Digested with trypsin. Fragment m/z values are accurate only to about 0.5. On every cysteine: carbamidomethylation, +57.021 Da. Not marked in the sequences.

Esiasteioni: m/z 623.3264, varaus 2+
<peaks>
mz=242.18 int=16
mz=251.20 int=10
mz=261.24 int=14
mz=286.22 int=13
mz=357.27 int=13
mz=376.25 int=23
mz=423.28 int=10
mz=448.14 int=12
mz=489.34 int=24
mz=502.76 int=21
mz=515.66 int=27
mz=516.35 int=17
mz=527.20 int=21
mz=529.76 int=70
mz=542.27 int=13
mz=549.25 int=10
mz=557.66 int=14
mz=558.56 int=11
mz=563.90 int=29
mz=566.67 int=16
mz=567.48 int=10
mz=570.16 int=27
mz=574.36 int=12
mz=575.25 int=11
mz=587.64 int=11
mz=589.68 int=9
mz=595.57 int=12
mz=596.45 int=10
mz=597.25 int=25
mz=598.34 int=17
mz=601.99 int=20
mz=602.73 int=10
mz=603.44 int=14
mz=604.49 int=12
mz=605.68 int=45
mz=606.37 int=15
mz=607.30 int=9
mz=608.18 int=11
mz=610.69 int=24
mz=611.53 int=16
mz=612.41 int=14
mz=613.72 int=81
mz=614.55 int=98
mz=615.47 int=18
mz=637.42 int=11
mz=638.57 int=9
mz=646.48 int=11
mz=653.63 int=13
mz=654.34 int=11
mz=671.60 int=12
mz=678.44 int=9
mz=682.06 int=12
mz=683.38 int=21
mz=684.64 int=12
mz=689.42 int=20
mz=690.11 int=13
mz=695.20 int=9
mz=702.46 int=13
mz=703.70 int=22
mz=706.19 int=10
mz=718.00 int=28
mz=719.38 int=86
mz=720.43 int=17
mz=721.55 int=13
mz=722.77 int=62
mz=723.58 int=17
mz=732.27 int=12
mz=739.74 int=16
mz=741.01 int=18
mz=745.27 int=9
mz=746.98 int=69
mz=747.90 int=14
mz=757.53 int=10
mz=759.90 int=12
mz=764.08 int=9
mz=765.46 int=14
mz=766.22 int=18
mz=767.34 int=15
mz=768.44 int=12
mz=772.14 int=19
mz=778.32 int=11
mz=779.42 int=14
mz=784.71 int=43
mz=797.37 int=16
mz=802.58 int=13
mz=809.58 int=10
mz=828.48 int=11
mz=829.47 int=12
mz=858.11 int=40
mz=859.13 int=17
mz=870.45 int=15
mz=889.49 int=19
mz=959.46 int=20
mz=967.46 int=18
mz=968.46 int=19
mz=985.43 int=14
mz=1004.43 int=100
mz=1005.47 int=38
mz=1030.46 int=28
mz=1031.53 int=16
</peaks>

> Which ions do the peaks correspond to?
261.24: y2 +NK, 376.25: y3 +D, 489.34: y4 +I, 719.38: y6 +VM, 889.49: y8 +GI, 1004.43: y9 +D, 242.18: b2 +IQ, 357.27: b3 +D, 527.20: b5 +GI, 757.53: b7 +VM, 870.45: b8 +I, 985.43: b9 +D, 967.46: b9-H2O, 968.46: b9-NH3, 614.55: p-H2O 2+, 720.43: y6 13C, 1005.47: y9 13C

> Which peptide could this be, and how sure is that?
IQDGIVMIDNK
Confidence in the match: 0.99

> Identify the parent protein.
Odr-4-like protein (A0A8W8JQA0), residues 224 to 234; the same sequence is also encoded elsewhere (other genes: 4).

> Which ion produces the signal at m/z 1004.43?
The peak at m/z 1004.43 belongs to y9, i.e. the last 9 residues (DGIVMIDNK), charge 1+.

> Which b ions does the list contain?
b2, b3, b5, b7, b8 and b9.